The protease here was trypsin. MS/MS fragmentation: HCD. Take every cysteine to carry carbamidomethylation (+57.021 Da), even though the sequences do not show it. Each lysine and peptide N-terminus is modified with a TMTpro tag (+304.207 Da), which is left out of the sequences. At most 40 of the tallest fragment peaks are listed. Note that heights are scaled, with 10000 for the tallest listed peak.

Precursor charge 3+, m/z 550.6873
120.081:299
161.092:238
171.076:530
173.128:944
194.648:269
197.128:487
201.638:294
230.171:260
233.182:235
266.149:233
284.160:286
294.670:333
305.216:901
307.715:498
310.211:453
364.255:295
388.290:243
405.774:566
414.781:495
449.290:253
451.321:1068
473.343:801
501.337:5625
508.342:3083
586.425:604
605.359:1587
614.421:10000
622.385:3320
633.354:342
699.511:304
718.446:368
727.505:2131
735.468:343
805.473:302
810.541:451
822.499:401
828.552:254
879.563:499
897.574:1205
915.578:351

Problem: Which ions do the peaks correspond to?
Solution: 451.32 [y1 +K]; 508.34 [y2 +G]; 622.39 [y3 +N]; 735.47 [y4 +L]; 822.50 [y5 +S]; 501.34 [b2 +PV]; 614.42 [b3 +L]; 727.51 [b4 +L]; 828.55 [b5 +T]; 915.58 [b6 +S]; 605.36 [y3-NH3]; 718.45 [y4-NH3]; 805.47 [y5-NH3]; 810.54 [b5-H2O]; 897.57 [b6-H2O]; 473.34 [a2]; 586.43 [a3]; 699.51 [a4]; 305.22 [intact tag]

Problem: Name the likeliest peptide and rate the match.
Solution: PVLLTSLNGK
Probability: 99%

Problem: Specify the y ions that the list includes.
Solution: y1, y2, y3, y4 and y5.